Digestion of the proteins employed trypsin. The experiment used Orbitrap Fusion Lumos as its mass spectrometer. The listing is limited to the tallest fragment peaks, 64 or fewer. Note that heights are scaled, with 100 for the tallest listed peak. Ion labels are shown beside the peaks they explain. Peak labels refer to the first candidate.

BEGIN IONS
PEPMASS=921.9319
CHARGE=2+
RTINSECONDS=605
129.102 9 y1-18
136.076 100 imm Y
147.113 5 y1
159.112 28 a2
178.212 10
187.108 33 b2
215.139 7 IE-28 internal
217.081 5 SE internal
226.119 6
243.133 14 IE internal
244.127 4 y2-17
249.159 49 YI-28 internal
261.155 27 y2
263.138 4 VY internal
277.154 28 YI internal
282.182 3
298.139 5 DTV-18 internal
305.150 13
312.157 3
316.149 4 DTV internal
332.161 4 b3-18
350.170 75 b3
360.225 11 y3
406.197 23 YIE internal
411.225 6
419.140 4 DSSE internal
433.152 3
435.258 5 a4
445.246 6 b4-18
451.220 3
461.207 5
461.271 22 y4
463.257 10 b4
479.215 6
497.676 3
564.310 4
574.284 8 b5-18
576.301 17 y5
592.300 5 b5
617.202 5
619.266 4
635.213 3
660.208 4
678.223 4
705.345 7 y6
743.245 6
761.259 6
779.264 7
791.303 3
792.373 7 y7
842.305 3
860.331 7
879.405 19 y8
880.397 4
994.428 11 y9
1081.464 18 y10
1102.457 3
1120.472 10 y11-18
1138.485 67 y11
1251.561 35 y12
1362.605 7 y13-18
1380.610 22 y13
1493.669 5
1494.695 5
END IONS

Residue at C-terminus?
Lysine [K].

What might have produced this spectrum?
SVYIELGSDSSEDTVNK (99%)

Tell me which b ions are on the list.
b2, b3, b4 and b5.